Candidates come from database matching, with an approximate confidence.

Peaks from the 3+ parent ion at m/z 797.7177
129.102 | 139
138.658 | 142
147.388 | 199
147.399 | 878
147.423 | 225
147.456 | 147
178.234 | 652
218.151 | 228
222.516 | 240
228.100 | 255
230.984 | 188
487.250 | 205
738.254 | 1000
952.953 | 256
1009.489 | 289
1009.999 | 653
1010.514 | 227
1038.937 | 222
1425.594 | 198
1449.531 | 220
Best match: SGTQLNSDSGKRPLNAEDSSEAK, 60%
Precursor neutral mass: 2390.131 Da
Identified fragments:
y1-H2O+ 129.102
y2+ 218.151
b3-H2O+ 228.100
b5+ 487.250
y18++ 952.953
y19++ 1009.489
y19++ M+1 1009.999

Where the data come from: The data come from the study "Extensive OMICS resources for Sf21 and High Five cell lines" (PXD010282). The study covers Spodoptera frugiperda and Trichoplusia ni. Conditions of this sample: strain: High Five; material: cells; extract: tryptic peptides, high pH reversed-phase prefractionated; method: MaxQuant Andromeda peak list, HCD FTMS. Digestion enzyme: trypsin. Processing: isotope clusters collapsed and converted to charge 1; other peaks left as measured.